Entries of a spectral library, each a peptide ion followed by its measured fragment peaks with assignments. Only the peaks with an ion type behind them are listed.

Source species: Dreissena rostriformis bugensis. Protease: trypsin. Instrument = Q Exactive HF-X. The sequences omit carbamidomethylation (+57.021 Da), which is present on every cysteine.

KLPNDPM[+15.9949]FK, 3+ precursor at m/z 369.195
538.268 : 31 <y4>;
474.271 : 34 <y4-CH4SO>;
453.281 : 7 <b4>;
441.217 : 16 <y3>;
436.258 : 8 <b4-NH3>;
377.219 : 14 <y3-CH4SO>;
339.240 : 6 <b3>;
327.129 : 28 <internal PND>;
294.181 : 24 <y2>;
269.638 : 19 <y4^2>;
242.185 : 13 <b2>;
237.639 : 17 <y4-CH4SO^2>;
224.177 : 11 <b2-H2O>;
147.113 : 24 <y1>;
130.086 : 17 <y1-NH3>;
129.102 : 100 <y1-H2O>;
120.081 : 30 <immonium F>
Reliability: confident

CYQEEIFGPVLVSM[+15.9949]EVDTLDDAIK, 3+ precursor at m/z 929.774
1451.711 : 22 <y13>;
1353.625 : 46 <y12 M+1>;
1352.612 : 34 <y12>;
1288.623 : 29 <y12-CH4SO>;
1118.546 : 30 <y10>;
1027.413 : 76 <b8>;
989.506 : 47 <y9>;
890.435 : 60 <y8>;
823.329 : 38 <b6>;
775.410 : 40 <y7>;
710.244 : 39 <b5>;
452.158 : 39 <b3>;
437.216 : 21 <y8-NH3^2>;
296.107 : 40 <a2>;
260.198 : 21 <y2>;
258.110 : 24 <internal QE>;
254.149 : 20 <internal GPV>;
197.128 : 24 <internal PV>;
169.133 : 47 <internal PV-CO>;
155.081 : 20 <internal GP>;
147.112 : 38 <y1>;
136.075 : 59 <immonium Y>;
129.102 : 44 <y1-H2O>;
120.081 : 100 <immonium F>
Reliability: confident

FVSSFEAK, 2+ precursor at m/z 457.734
767.396 : 6 <y7>;
668.325 : 44 <y6>;
581.297 : 4 <y5>;
494.260 : 5 <y4>;
348.157 : 4 <internal FEA>;
347.192 : 5 <y3>;
329.182 : 7 <y3-H2O>;
247.144 : 5 <b2>;
219.149 : 61 <a2>;
218.150 : 17 <y2>;
201.123 : 5 <y2-NH3>;
200.141 : 5 <y2-H2O>;
147.113 : 27 <y1>;
130.087 : 11 <y1-NH3>;
129.102 : 37 <y1-H2O>;
120.081 : 100 <immonium F>
Reliability: confident

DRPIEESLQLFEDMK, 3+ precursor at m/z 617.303
1068.534 : 29 <b9>;
940.473 : 37 <b8>;
912.484 : 25 <a8>;
910.436 : 21 <y7>;
893.410 : 49 <y7-NH3>;
892.425 : 13 <y7-H2O>;
827.384 : 100 <b7>;
809.376 : 86 <b7-H2O>;
782.373 : 70 <y6>;
741.354 : 14 <y12^2>;
740.362 : 63 <b6>;
669.293 : 65 <y5>;
611.314 : 44 <b5>;
522.221 : 24 <y4>;
482.273 : 29 <b4>;
405.192 : 15 <b7-H2O^2>;
393.180 : 33 <y3>;
392.147 : 38 <internal FED>;
278.154 : 83 <y2>;
277.118 : 14 <internal FE>;
261.160 : 13 <internal LF>;
255.109 : 14 <b2-NH3>;
242.150 : 28 <internal LQ>;
214.155 : 14 <internal LQ-CO>;
201.123 : 14 <internal SL>;
173.128 : 11 <internal SL-CO>;
147.112 : 36 <y1>;
130.086 : 19 <y1-NH3>;
129.102 : 42 <y1-H2O>;
120.081 : 88 <immonium F>;
104.053 : 15 <immonium M>;
102.055 : 23 <immonium E>;
101.071 : 16 <immonium Q>
Reliability: confident